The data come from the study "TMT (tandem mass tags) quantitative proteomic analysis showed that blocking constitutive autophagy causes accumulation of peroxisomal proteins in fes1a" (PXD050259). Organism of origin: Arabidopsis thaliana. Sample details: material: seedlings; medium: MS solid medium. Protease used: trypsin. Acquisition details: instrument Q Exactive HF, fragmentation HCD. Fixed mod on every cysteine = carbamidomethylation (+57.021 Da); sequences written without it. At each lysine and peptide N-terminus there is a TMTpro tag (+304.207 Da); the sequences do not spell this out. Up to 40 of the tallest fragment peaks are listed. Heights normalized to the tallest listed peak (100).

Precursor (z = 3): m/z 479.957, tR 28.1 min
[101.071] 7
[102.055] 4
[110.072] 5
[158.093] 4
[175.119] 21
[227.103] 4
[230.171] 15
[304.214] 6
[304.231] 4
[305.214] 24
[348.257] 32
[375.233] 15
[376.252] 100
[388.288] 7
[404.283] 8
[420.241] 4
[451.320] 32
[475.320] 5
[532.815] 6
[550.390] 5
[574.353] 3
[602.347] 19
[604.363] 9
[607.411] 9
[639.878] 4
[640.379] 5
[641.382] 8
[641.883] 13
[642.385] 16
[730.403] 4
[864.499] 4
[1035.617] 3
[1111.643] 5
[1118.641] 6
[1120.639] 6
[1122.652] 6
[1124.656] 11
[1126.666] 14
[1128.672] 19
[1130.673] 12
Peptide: APEQTGVK
Conf.: very strong
Calculated monoisotopic mass: 1436.8484 Da
Explained intensity: 50%
Observed mass: 1436.849 Da
Order taken from the database: P2-E3
What each peak is:
[101.071] 7 = Imm-Q
[102.055] 4 = Imm-E
[110.072] 5 = unknown
[158.093] 4 = unknown
[175.119] 21 = unknown
[227.103] 4 = PE internal
[230.171] 15 = unknown
[304.214] 6 = unknown
[304.231] 4 = unknown
[305.214] 24 = cleaved tag
[348.257] 32 = a1
[375.233] 15 = unknown
[376.252] 100 = b1
[388.288] 7 = unknown
[404.283] 8 = unknown
[420.241] 4 = unknown
[451.320] 32 = y1
[475.320] 5 = unknown
[532.815] 6 = unknown
[550.390] 5 = y2
[574.353] 3 = a3
[602.347] 19 = b3
[604.363] 9 = unknown
[607.411] 9 = y3
[639.878] 4 = unknown
[640.379] 5 = unknown
[641.382] 8 = unknown
[641.883] 13 = unknown
[642.385] 16 = unknown
[730.403] 4 = b4
[864.499] 4 = unknown
[1035.617] 3 = unknown
[1111.643] 5 = unknown
[1118.641] 6 = unknown
[1120.639] 6 = unknown
[1122.652] 6 = unknown
[1124.656] 11 = unknown
[1126.666] 14 = unknown
[1128.672] 19 = unknown
[1130.673] 12 = unknown